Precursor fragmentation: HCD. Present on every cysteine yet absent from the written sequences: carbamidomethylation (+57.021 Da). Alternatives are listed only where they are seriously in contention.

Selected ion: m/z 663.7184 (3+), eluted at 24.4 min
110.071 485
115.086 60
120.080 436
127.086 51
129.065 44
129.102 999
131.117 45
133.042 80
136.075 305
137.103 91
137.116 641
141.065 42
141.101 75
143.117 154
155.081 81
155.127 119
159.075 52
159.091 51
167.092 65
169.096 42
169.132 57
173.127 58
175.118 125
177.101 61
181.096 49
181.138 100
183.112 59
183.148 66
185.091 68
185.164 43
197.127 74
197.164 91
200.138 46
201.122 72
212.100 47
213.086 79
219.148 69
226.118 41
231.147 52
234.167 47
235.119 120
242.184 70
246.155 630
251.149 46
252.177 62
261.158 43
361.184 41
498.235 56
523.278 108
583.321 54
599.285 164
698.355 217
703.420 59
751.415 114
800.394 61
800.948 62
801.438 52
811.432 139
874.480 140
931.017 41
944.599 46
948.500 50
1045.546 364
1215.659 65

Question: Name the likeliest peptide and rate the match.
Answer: {"KIFVGTKGIPHLVTHDAR": 0.99}

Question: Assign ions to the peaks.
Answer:
immonium H 110.07
immonium F 120.08
int(GT-H2O) 141.07
int(GT) 159.08
int(VT-CO) 173.13
y1 175.12
y3++ 181.10
int(VT-H2O) 183.11
int(VT) 201.12
int(PH) 235.12
b2 242.18
y2 246.16
int(HL) 251.15
int(IF) 261.16
y3 361.18
y4 498.24
y9++ 523.28
y16+++ 583.32
y5 599.29
y6 698.36
y14++ 751.42
y15++ 800.95
y7 811.43
y16++ 874.48
y17++ 931.02
b9 944.60
y8 948.50
y9 1045.55
y11 1215.66